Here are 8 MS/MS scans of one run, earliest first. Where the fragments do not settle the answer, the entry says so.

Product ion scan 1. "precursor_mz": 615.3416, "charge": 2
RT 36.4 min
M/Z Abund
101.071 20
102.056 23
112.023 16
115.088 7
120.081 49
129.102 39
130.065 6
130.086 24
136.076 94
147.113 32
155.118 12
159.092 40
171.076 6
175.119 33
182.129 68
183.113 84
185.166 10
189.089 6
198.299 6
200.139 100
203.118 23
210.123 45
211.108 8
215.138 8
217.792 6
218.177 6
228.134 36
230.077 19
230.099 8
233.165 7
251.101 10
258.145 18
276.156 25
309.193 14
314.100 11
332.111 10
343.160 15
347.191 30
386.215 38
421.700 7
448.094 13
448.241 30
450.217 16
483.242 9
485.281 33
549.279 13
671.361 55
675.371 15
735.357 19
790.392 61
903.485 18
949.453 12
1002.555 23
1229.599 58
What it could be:
#1 QVVLN(deam)NLTAEK: high
Fragment assignments: 147.113 -> y1 | 276.156 -> y2 | 347.191 -> y3 | 448.241 -> y4 | 675.371 -> y6 | 790.392 -> y7 | 903.485 -> y8 | 1002.555 -> y9 | 228.134 -> b2 | 129.102 -> y1-H2O | 130.086 -> y1-NH3 | 258.145 -> y2-H2O | 210.123 -> b2-H2O | 211.108 -> b2-NH3 | 309.193 -> b3-H2O | 101.071 -> a1 | 200.139 -> a2 | 343.160 -> internal LN(deam)N | 102.056 -> imm(E)

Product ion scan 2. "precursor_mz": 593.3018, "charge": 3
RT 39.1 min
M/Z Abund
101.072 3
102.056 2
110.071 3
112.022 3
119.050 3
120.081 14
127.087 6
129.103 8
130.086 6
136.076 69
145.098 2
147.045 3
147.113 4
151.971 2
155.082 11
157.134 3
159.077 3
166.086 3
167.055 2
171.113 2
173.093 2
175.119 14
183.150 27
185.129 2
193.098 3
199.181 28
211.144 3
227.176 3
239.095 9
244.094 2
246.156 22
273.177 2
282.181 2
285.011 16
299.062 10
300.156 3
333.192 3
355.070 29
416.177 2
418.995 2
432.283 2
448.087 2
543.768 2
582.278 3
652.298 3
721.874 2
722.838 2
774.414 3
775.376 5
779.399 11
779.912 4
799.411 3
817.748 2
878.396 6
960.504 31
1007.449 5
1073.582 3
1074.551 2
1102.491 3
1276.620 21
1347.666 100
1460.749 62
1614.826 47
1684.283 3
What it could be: unidentified

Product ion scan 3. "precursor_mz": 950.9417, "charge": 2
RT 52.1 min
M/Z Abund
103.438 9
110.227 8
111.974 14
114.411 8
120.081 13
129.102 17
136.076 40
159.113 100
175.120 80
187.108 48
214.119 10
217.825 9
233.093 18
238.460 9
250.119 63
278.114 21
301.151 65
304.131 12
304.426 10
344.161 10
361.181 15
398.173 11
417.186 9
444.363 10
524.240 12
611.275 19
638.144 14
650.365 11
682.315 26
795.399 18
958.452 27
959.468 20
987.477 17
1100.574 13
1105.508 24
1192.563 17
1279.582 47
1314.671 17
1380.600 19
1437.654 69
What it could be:
#1 SVNYGTSSFYLASYADR: very high
Fragment assignments: 175.120 -> y1 | 361.181 -> y3 | 524.240 -> y4 | 611.275 -> y5 | 682.315 -> y6 | 795.399 -> y7 | 958.452 -> y8 | 1192.563 -> y10 | 1279.582 -> y11 | 1437.654 -> y13 | 187.108 -> b2 | 301.151 -> b3 | 344.161 -> y3-NH3 | 159.113 -> a2 | 214.119 -> internal VN | 250.119 -> internal NY-CO | 278.114 -> internal NY | 398.173 -> internal SFY | 120.081 -> imm(F) | 136.076 -> imm(Y)

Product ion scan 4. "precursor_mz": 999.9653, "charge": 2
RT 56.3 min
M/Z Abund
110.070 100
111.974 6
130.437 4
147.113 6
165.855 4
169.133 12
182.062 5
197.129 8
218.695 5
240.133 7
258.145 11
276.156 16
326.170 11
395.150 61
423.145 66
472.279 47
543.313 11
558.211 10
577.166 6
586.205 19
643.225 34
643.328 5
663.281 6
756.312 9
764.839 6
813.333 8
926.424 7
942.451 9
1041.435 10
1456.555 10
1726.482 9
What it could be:
#1 MN(-nh3)GHYGLGIDFHMAPVEK: moderate
Fragment assignments: 147.113 -> y1 | 276.156 -> y2 | 472.279 -> y4 | 543.313 -> y5 | 423.145 -> b4 | 586.205 -> b5 | 643.225 -> b6 | 756.312 -> b7 | 813.333 -> b8 | 926.424 -> b9 | 1041.435 -> b10 | 663.281 -> b12(2+) | 258.145 -> y2-H2O | 395.150 -> a4 | 558.211 -> a5 | 169.133 -> internal PV-CO | 197.129 -> internal PV | 326.170 -> internal PVE | 110.070 -> imm(H)

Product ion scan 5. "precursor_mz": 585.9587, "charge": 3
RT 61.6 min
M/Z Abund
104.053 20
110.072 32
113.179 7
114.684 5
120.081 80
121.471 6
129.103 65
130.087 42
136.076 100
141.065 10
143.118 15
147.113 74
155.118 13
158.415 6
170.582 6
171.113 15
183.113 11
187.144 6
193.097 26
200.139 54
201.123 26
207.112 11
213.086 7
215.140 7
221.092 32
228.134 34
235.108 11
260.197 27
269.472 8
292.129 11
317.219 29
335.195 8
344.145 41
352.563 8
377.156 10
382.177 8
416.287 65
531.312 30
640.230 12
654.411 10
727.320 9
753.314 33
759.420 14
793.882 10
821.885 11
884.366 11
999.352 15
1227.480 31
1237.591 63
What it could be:
#1 IGYANPDLMDLDVGIK with a sodium ion in place of a proton (+21.982 Da) (unlocalised): high
Fragment assignments: 147.113 -> y1 | 260.197 -> y2 | 317.219 -> y3 | 416.287 -> y4 | 531.312 -> y5 | 759.420 -> y7 | 1237.591 -> y11 | 821.885 -> y15(2+) | 171.113 -> b2 | 753.314 -> b7 | 129.103 -> y1-H2O | 130.087 -> y1-NH3 | 143.118 -> a2 | 193.097 -> internal GY-CO | 207.112 -> internal YA-CO | 221.092 -> internal GY | 235.108 -> internal YA | 292.129 -> internal GYA | 344.145 -> internal DLD | 104.053 -> imm(M) | 136.076 -> imm(Y)

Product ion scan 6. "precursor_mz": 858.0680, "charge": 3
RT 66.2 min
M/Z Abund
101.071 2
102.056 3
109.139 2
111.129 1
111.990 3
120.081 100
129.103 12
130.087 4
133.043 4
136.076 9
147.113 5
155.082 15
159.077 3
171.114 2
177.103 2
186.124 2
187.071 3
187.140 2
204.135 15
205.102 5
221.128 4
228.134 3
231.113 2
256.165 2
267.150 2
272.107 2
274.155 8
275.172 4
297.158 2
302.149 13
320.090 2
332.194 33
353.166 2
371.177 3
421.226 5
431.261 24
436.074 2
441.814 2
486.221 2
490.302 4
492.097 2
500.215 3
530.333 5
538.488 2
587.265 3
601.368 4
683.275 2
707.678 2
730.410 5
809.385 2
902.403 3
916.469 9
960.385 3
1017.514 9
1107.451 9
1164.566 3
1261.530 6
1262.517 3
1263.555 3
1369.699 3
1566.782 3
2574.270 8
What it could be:
#1 C(pyrocam)KVEGSGVC(cam)FPGFFTGEEAVVGAGK: moderate
Fragment assignments: 147.113 -> y1 | 204.135 -> y2 | 275.172 -> y3 | 332.194 -> y4 | 431.261 -> y5 | 530.333 -> y6 | 601.368 -> y7 | 730.410 -> y8 | 916.469 -> y10 | 1017.514 -> y11 | 272.107 -> b2 | 371.177 -> b3 | 500.215 -> b4 | 960.385 -> b9 | 1107.451 -> b10 | 1261.530 -> b12 | 129.103 -> y1-H2O | 130.087 -> y1-NH3 | 186.124 -> y2-H2O | 421.226 -> y9-H2O(2+) | 353.166 -> b3-H2O | 683.275 -> b7-H2O | 155.082 -> internal PG | 159.077 -> internal TG | 171.114 -> internal AV | 187.071 -> internal EG | 228.134 -> internal VGA | 256.165 -> internal VVG | 302.149 -> internal FPG | 102.056 -> imm(E) | 120.081 -> imm(F) | 133.043 -> imm(C(cam))

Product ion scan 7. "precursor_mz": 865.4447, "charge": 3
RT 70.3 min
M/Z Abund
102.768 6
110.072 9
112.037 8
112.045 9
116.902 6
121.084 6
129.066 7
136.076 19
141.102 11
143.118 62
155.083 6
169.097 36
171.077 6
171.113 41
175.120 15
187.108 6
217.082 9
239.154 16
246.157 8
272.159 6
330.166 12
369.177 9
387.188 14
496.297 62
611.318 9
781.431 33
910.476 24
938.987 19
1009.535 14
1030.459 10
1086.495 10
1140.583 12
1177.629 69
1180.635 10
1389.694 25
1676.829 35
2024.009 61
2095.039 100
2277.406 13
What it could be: not identified

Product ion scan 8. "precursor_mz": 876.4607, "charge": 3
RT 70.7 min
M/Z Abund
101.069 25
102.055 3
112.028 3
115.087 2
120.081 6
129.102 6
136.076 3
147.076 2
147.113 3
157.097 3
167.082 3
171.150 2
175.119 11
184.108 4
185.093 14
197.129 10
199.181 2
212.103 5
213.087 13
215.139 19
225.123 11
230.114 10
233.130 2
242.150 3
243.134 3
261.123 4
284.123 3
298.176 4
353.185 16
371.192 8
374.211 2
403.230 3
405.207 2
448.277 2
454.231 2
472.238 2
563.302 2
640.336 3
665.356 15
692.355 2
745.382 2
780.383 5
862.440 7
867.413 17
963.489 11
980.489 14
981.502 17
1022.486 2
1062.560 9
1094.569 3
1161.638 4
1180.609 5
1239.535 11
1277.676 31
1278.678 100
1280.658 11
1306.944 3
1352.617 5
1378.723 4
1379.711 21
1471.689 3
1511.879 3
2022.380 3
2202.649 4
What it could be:
#1 IKSDDSFGEPYIIVVTGLEDSTLK as its M+1 isotope: high
Fragment assignments: 147.113 -> y1 | 448.277 -> y4 | 563.302 -> y5 | 692.355 -> y6 | 862.440 -> y8 | 963.489 -> y9 | 1062.560 -> y10 | 1161.638 -> y11 | 1239.535 -> b11 | 1352.617 -> b12 | 129.102 -> y1-H2O | 102.055 -> imm(E) | 120.081 -> imm(F) | 136.076 -> imm(Y)

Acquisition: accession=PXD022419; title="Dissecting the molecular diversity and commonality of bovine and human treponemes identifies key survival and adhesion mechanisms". Recorded for this sample: organism: Treponema pedis; material: cell pellet. Proteolytic enzyme: trypsin. Spectra were acquired on Q Exactive.